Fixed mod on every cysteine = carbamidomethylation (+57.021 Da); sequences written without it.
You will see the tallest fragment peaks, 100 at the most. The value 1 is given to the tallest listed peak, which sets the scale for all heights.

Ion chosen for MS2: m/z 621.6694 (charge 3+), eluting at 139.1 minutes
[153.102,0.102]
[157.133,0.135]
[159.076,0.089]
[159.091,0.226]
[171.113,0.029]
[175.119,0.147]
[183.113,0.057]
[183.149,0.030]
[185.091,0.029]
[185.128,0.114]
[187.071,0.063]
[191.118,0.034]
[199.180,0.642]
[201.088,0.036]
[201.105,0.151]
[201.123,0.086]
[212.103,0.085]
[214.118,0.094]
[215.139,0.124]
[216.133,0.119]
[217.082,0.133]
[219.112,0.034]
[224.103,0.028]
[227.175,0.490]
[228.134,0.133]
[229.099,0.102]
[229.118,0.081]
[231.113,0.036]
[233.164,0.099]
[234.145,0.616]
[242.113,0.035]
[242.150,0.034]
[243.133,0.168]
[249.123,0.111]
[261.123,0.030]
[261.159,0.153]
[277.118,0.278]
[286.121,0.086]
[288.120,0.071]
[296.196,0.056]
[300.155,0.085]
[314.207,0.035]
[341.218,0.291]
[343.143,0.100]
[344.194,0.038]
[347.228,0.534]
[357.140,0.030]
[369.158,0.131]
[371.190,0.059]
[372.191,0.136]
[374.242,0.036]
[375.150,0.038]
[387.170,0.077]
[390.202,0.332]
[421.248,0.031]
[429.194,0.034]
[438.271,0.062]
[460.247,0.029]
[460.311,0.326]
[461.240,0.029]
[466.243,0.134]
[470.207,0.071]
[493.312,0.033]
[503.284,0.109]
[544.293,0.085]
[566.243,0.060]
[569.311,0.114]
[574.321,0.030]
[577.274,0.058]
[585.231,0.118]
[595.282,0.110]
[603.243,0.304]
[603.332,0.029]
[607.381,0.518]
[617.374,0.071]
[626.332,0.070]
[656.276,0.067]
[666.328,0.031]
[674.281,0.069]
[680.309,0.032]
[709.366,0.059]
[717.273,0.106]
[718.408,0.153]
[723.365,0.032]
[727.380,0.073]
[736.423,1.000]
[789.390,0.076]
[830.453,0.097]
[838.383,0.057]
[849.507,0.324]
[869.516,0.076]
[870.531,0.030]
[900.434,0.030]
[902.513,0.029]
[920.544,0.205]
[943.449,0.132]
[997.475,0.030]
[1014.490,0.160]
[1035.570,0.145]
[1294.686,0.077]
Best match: ILNPMGTTDAIEFLLSK
Conf.: 0.99
Chemical formula: C84H139N19O26S | Theoretical neutral mass: 1861.9859 Da | Matched intensity: 77% | Bond coverage: 14 of 16 | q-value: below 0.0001 | Observed mass: 1861.986 Da | Order not shown by the fragments: S16-K17
Identified fragments:
- int(AI-CO), 157.133
- int(GT), 159.076
- int(LS-H2O), 183.113
- int(AI), 185.128
- int(DA), 187.071
- a2, 199.180
- int(PM-CO), 201.105
- int(LS), 201.123
- int(NP), 212.103
- int(IE-CO), 215.139
- y2-H2O, 216.133
- int(TD), 217.082
- b2, 227.175
- int(LN), 228.134
- int(PM), 229.099
- int(FL-CO), 233.164
- y2, 234.145
- int(IE), 243.133
- int(EF-CO), 249.123
- int(FL), 261.159
- int(EF), 277.118
- int(PMG), 286.121
- int(TDA), 288.120
- int(LLS-H2O), 296.196
- int(DAI), 300.155
- int(LLS), 314.207
- b3, 341.218
- int(NPM), 343.143
- y3, 347.228
- int(IEF-H2O), 372.191
- int(FLL), 374.242
- int(GTTD), 375.150
- int(PMGT), 387.170
- int(IEF), 390.202
- b4-NH3, 421.248
- b4, 438.271
- y4, 460.311
- int(AIEF), 461.240
- int(IEFL), 503.284
- b5, 569.311
- int(PMGTTD), 603.243
- y5, 607.381
- b6, 626.332
- b7-H2O, 709.366
- y6-H2O, 718.408
- b7, 727.380
- y6, 736.423
- y7, 849.507
- y8, 920.544
- b9, 943.449
- b10, 1014.490
- y9, 1035.570
- y12, 1294.686

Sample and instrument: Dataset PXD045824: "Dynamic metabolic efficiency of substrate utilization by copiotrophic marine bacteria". The study covers Alteromonas macleodii and Ruegeria pomeroyi DSS-3. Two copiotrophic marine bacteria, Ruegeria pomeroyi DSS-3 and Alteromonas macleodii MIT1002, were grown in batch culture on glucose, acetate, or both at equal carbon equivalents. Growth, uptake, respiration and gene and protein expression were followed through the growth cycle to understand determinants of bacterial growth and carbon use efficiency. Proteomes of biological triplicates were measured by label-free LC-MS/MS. The sample: strain: DSS-3; material: cells; medium: glucose + acetate. Proteins were cut into peptides with trypsin. The data come from Orbitrap Fusion.